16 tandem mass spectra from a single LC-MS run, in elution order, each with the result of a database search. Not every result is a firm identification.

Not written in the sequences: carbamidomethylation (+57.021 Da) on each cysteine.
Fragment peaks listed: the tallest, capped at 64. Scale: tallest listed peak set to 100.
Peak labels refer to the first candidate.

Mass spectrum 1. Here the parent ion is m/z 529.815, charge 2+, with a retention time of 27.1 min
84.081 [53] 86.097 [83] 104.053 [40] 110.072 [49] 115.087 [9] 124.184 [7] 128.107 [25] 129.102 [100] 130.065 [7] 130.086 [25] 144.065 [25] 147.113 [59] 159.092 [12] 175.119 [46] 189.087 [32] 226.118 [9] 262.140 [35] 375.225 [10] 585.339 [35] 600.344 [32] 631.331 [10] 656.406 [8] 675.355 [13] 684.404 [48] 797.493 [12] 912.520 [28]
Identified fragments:
- y1-H2O, 129.102
- imm(L/I), 86.097
- y1, 147.113
- imm(K-NH3), 84.081
- b6, 684.404
- y2, 262.140
- b5, 585.339
- b8, 912.520
- y1-NH3, 130.086
- b7, 797.493
- y3, 375.225
- y6-H2O, 656.406
Possible sequences:
1. RIDTVVLDK | 99%
Formula: C46H83N13O15
Intensity explained: 61%
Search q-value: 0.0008
From protein: Cation-transporting P-type ATPase B (F6W70_17550, A0AAD3X007)

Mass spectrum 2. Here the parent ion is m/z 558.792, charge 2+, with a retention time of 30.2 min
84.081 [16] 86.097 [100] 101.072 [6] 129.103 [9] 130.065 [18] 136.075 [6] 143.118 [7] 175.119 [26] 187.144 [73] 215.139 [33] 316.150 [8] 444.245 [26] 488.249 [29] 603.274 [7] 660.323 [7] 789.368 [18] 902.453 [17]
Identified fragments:
- imm(L/I), 86.097
- a2, 187.144
- b2, 215.139
- y4, 444.245
- y7, 789.368
- y8, 902.453
- imm(K-NH3), 84.081
- y1-H2O, 129.103
- y6, 660.323
Possible sequences:
1. TLIETDPEAK | 90%
Formula: C48H81N11O19
Intensity explained: 74%
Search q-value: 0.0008

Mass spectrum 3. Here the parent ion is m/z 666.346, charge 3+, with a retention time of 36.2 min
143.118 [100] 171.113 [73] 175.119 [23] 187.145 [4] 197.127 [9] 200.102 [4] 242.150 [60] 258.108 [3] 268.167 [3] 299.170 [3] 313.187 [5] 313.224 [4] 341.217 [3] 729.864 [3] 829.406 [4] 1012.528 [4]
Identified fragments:
- a2, 143.118
- b2, 171.113
- b3, 242.150
- y1, 175.119
- a4, 313.224
- AQ internal, 200.102
- QE internal, 258.108
- b4, 341.217
- PLG internal, 268.167
- VAQ internal, 299.170
Possible sequences:
1. GIAVAQEPLGHTSEEFRR | 60%

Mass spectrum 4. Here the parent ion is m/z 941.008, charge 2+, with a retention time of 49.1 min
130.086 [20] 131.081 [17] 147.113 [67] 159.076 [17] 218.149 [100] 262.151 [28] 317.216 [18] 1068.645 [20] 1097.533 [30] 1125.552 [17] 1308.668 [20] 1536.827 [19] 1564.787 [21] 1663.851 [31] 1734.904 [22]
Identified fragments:
- y2, 218.149
- y1, 147.113
- b17, 1663.851
- b18, 1734.904
- b16, 1564.787
- y1-NH3, 130.086
- y11, 1068.645
- y3, 317.216
- b11, 1125.552
- a2, 131.081
- b2, 159.076
Possible sequences:
1. SAEGPELEGVRPAASLVAK | 90%
Formula: C81H137N23O28
Intensity explained: 78%
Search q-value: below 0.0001

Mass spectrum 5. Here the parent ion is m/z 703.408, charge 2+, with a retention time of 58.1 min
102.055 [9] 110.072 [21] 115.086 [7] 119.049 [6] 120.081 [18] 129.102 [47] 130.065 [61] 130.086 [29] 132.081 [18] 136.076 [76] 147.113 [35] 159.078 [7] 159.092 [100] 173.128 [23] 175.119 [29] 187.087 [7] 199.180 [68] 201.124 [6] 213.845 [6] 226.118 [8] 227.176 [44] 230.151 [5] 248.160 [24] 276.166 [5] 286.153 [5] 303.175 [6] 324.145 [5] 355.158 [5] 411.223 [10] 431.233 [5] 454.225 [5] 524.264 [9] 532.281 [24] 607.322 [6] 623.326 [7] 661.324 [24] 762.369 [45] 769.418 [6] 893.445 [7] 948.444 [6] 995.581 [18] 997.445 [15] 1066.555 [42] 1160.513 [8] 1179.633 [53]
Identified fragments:
- imm(Y), 136.076
- a2, 199.180
- y10, 1179.633
- y1-H2O, 129.102
- b2, 227.176
- y9, 1066.555
- y1, 147.113
- y1-NH3, 130.086
- y2, 248.160
- b9, 995.581
- y3, 411.223
- y7-NH3, 893.445
- y2-H2O, 230.151
Possible sequences:
1. ILLGVDRLDYTK | 90%
Formula: C64H108N16O19
Intensity explained: 47%
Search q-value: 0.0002

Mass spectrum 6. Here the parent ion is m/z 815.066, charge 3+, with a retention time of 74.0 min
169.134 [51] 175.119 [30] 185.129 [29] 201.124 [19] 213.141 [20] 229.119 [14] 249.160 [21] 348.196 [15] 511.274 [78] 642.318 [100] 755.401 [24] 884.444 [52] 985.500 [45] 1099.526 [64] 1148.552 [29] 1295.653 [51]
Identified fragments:
- y6, 642.318
- y5, 511.274
- b9, 1099.526
- y8, 884.444
- b11, 1295.653
- y9, 985.500
- y1, 175.119
- y10, 1148.552
- y7, 755.401
- a2, 201.124
- b2, 229.119
Possible sequences:
1. LDVDEERIEPVYTELMGAHAR | 90%
Formula: C105H167N29O36S
Intensity explained: 79%
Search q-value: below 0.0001

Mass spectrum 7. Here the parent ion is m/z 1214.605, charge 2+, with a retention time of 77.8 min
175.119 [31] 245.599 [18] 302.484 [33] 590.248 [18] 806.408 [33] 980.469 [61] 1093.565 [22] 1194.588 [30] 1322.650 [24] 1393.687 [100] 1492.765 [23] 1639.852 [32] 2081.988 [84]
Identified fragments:
- y12, 1393.687
- y18, 2081.988
- y8, 980.469
- y6, 806.408
- y14, 1639.852
- y1, 175.119
- y10, 1194.588
- y11, 1322.650
- y13, 1492.765
- y9, 1093.565
- PSEEF internal, 590.248
Possible sequences:
1. KFAPSEEFVAQTISSPELYER | 99%
Formula: C110H166N26O36
Intensity explained: 90%
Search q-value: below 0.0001

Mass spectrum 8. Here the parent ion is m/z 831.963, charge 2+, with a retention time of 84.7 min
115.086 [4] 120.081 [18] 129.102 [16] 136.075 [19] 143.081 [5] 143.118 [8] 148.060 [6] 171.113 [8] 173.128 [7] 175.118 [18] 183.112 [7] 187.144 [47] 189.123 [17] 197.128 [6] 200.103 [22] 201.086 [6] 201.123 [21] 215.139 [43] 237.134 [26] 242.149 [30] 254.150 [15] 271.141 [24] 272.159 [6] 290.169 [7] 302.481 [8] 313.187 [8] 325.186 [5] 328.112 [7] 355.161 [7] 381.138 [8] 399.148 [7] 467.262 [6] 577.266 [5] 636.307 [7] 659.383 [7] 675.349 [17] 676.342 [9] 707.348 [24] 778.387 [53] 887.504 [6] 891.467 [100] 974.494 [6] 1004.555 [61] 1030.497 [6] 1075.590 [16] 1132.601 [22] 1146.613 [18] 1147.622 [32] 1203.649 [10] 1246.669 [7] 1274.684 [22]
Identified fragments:
- b9, 891.467
- b10, 1004.555
- b8, 778.387
- TL-CO internal, 187.144
- TL internal, 215.139
- IQ internal, 242.149
- b2, 237.134
- QAA internal, 271.141
- b7, 707.348
- b13, 1274.684
- b11, 1132.601
- QA internal, 200.103
- VT internal, 201.123
- y2, 189.123
- b12, 1203.649
- y2-H2O, 171.113
- IQA internal, 313.187
- VT-H2O internal, 183.112
- y3, 290.169
- b6, 636.307
- y7, 659.383
- VT-CO internal, 173.128
- y3-H2O, 272.159
- AE internal, 201.086
- TL-H2O internal, 197.128
- AA internal, 143.081
- AA-CO internal, 115.086
Possible sequences:
1. VHAAEQAALIQAAVTLG | 99%
Formula: C73H123N21O23
Intensity explained: 69%
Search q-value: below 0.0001

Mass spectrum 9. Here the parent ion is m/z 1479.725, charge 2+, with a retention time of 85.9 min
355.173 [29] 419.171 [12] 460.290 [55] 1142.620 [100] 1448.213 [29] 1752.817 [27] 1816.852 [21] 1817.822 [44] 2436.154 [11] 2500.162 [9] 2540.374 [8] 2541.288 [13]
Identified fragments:
- y11, 1142.620
- y4, 460.290
- b3-CH4SO, 355.173
- b16-CH4SO, 1752.817
- b16, 1816.852
- b3, 419.171
Possible sequences:
1. RM(ox)DSLLTSTYSSETLDGVLSPNDTLAR | 30%
2. RM(ox)DSILTSTYSSETLDGVLSPNDTLAR | 30%
The I/L forms fit the peaks equally well.

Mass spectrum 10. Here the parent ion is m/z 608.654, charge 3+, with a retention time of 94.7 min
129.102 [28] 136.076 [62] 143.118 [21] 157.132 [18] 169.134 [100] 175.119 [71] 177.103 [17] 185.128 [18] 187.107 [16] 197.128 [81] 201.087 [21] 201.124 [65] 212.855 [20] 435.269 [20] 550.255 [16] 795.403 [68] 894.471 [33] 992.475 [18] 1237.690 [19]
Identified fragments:
- PV-CO internal, 169.134
- PV internal, 197.128
- y1, 175.119
- y7, 795.403
- imm(Y), 136.076
- y8, 894.471
- AE internal, 201.087
- y3, 435.269
- b2, 185.128
- a2, 157.132
- VS internal, 187.107
Possible sequences:
1. IAESYGIPVVSTGDIFR | 90%
Formula: C83H130N20O26
Intensity explained: 71%
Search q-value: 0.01

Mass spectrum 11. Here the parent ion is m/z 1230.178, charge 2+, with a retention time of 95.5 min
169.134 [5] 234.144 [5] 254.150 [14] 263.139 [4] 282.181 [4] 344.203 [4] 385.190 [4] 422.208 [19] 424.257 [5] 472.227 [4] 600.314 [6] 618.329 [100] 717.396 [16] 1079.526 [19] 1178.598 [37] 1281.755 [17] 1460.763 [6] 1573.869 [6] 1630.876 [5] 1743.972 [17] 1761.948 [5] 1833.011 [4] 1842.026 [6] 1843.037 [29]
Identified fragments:
- y6, 618.329
- b11, 1178.598
- y4, 422.208
- b10, 1079.526
- y13, 1281.755
- y7, 717.396
- b3-H2O, 254.150
- y6-H2O, 600.314
- b18, 1842.026
- y2, 234.144
- b5-H2O, 424.257
- PVGM internal, 385.190
- PLA internal, 282.181
Possible sequences:
1. VATVAWANHEVPLALGIVPVGMSK | 90%
Formula: C113H183N29O30S
Intensity explained: 74%
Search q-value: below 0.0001

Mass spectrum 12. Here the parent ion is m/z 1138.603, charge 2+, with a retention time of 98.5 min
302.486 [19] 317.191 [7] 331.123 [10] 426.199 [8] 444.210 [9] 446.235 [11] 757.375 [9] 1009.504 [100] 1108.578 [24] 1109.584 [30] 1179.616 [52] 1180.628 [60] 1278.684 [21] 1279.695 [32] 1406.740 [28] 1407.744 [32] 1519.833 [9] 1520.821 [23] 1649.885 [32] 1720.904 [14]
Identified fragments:
- y9, 1009.504
- y11 13C, 1180.628
- y11, 1179.616
- y12 13C, 1279.695
- y13 13C, 1407.744
- y10 13C, 1109.584
- y13, 1406.740
- y10, 1108.578
- y12, 1278.684
- y4, 446.235
- b4, 331.123
- b8, 757.375
- y14, 1519.833
- b5, 444.210
- b5-H2O, 426.199
- y3, 317.191
Possible sequences:
1. GTGDLLAELQVAVPTHLDEAAR | 90%
Formula: C98H162N28O34
Intensity explained: 83%
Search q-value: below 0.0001

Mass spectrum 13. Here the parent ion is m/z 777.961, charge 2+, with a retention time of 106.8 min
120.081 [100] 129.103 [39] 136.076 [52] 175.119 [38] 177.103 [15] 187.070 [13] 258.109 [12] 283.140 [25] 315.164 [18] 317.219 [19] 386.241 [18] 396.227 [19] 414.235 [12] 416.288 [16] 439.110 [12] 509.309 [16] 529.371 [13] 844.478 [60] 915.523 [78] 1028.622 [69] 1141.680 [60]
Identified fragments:
- y9, 915.523
- y11, 1141.680
- y8, 844.478
- a2, 129.103
- b4-H2O, 283.140
- y3, 317.219
- b5-H2O, 396.227
- GGSI internal, 315.164
- a5, 386.241
- b6-H2O, 509.309
- y4, 416.288
- GE internal, 187.070
- y5, 529.371
- b5, 414.235
- AGE internal, 258.109
Possible sequences:
1. VGGSILLAGEELVGLK | 90%
Formula: C70H123N17O22
Intensity explained: 59%
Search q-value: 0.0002

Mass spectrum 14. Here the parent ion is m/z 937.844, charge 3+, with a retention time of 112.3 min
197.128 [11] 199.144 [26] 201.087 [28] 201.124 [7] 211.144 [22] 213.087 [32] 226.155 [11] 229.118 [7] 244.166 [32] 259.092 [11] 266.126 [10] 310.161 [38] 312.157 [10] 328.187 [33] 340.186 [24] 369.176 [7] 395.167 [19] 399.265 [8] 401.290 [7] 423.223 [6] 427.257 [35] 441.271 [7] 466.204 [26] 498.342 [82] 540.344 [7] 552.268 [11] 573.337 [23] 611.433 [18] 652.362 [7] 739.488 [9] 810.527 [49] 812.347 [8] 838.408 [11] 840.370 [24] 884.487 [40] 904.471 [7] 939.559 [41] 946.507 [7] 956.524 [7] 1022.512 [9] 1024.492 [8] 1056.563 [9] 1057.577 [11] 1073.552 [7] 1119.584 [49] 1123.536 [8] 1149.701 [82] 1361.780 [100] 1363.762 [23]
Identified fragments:
- y12, 1361.780
- y4, 498.342
- y10, 1149.701
- y7, 810.527
- y8, 939.559
- b4, 427.257
- b3, 328.187
- PD internal, 213.087
- EA internal, 201.087
- b2, 199.144
- PLE internal, 340.186
- PL internal, 211.144
- y5, 611.433
- EE internal, 259.092
- PDPLE internal, 552.268
- VP internal, 197.128
- PDV internal, 312.157
- y6, 739.488
- a4, 399.265
- VEVI internal, 441.271
- GPDV internal, 369.176
- y3, 401.290
- VE-CO internal, 201.124
- b5, 540.344
- VE internal, 229.118
- PDPL internal, 423.223
Possible sequences:
1. VVEVIANGPDVEEVPDPLEAQIPLIR | 90%
Formula: C126H207N31O41
Intensity explained: 63%
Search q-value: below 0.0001

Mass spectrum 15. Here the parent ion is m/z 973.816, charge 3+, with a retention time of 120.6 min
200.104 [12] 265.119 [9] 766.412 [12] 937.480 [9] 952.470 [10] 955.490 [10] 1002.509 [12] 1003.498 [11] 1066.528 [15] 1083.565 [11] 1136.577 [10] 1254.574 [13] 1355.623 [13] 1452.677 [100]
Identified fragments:
- y13, 1452.677
- y12, 1355.623
- y11, 1254.574
- b3, 200.104
- y6, 766.412
- b12, 1083.565
- y8, 952.470
Possible sequences:
1. AAGIETIDALAGAIEAPTGMNADTFETLR | 90%
Formula: C125H203N33O45S
Intensity explained: 69%
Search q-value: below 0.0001

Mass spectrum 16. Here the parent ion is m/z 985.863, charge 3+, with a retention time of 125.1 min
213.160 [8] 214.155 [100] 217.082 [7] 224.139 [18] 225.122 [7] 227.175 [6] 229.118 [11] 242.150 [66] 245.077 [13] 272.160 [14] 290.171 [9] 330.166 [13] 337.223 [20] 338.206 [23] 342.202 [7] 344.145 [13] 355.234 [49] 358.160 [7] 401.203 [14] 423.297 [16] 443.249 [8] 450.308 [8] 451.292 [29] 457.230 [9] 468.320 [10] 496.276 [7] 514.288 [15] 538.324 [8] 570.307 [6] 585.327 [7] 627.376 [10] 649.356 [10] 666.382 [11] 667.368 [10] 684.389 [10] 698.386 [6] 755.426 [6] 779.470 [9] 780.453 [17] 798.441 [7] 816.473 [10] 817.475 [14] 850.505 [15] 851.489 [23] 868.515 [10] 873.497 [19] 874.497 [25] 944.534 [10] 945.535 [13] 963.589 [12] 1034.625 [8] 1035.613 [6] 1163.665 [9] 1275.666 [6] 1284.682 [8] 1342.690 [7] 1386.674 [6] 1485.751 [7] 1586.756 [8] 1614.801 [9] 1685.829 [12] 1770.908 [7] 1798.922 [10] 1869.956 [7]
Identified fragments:
- a2, 214.155
- b2, 242.150
- b3, 355.234
- b4-NH3, 451.292
- b3-NH3, 338.206
- b8-NH3, 851.489
- b3-H2O, 337.223
- b2-H2O, 224.139
- b7-NH3, 780.453
- b8-H2O, 850.505
- y3-H2O, 272.160
- SELA internal, 401.203
- DE internal, 245.077
- DEV internal, 344.145
- ISE internal, 330.166
- b9-H2O, 963.589
- LD internal, 229.118
- b6-H2O, 666.382
- b6, 684.389
- b8, 868.515
- b4, 468.320
- b6-NH3, 667.368
- LDEV internal, 457.230
- b11-H2O, 1163.665
- y3, 290.171
- b7-H2O, 779.470
- VL internal, 213.160
- b5-NH3, 538.324
- b10-H2O, 1034.625
- b4-H2O, 450.308
- LISE internal, 443.249
- LDE internal, 358.160
- b2-NH3, 225.122
- SE internal, 217.082
- LLD internal, 342.202
- y12-NH3²⁺, 585.327
- b10-NH3, 1035.613
- b24-NH3²⁺, 1275.666
- IL internal, 227.175
Possible sequences:
1. QILISELALAEKTDEDKAGALLDEVLAS | 60%

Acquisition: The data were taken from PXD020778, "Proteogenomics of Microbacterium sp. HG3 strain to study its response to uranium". The sample is from Microbacterium sp. Proteins were separated by SDS-PAGE, gel bands were excised and digested with trypsin, and peptides were analysed by nanoLC-MS/MS with a 180-min gradient on a Q Exactive HF. The sample: strain: HG3. Cleaved with trypsin. Measurements were performed with Q Exactive HF as the instrument.